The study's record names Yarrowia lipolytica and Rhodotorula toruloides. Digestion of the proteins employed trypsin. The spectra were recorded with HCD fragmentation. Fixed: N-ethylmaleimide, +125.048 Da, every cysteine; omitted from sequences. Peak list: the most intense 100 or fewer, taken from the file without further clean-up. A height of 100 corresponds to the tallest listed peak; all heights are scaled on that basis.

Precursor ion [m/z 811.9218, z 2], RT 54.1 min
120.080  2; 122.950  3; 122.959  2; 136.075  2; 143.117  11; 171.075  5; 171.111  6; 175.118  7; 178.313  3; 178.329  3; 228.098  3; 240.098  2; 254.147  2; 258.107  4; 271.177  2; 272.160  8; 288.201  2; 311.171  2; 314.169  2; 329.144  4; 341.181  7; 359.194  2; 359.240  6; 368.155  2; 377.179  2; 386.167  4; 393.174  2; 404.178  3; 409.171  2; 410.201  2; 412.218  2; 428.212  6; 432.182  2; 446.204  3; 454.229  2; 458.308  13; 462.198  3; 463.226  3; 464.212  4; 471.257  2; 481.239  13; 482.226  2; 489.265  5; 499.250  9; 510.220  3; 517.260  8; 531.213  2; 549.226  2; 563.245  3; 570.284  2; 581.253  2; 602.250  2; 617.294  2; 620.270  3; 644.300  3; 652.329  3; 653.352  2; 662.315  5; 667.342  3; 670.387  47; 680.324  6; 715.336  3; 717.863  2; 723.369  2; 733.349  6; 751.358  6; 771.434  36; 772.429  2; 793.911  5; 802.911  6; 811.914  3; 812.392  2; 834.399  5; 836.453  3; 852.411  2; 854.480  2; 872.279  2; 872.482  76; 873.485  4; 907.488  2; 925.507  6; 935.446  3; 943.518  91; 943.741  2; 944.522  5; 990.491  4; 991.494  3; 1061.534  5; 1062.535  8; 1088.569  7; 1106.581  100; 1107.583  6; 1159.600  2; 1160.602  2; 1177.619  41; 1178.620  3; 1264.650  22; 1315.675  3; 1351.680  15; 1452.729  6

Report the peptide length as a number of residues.
The peptide has 16 residues.

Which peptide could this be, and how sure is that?
1. GITSSAYATTPDVAIR (prob. 99%)

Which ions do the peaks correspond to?
136.075 (imm(Y)) | 143.117 (a2) | 171.111 (b2) | 175.118 (y1) | 254.147 (b3-H2O) | 271.177 (y2-NH3) | 272.160 (b3) | 288.201 (y2) | 341.181 (b4-H2O) | 359.194 (b4) | 359.240 (y3) | 393.174 (int SAYA) | 409.171 (int SSAY) | 428.212 (b5-H2O) | 458.308 (y4) | 489.265 (a6) | 499.250 (b6-H2O) | 517.260 (b6) | 652.329 (a7) | 662.315 (b7-H2O) | 667.342 (y13-H2O^2) | 670.387 (y6) | 680.324 (b7) | 717.863 (y14-H2O^2) | 723.369 (a8) | 733.349 (b8-H2O) | 751.358 (b8) | 771.434 (y7) | 802.911 (prec-H2O^2) | 834.399 (b9-H2O) | 852.411 (b9) | 872.482 (y8) | 873.485 (y8 isotope) | 925.507 (y9-H2O) | 935.446 (b10-H2O) | 943.518 (y9) | 944.522 (y9 isotope) | 1088.569 (y10-H2O) | 1106.581 (y10) | 1107.583 (y10 isotope) | 1159.600 (y11-H2O) | 1160.602 (y11-H2O isotope) | 1177.619 (y11) | 1178.620 (y11 isotope) | 1264.650 (y12) | 1351.680 (y13) | 1452.729 (y14)

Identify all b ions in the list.
b2, b3, b4, b6, b7, b8 and b9.

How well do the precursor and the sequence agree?
The m/z calculates to 811.9229, so the error is -1.3 ppm.

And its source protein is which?
Ras guanine nucleotide exchange factor domain-containing protein (AAT19DRAFT_16535, A0A2T0A3M4, Rhodotorula toruloides), residues 609 to 624 (shared; other genes: 1).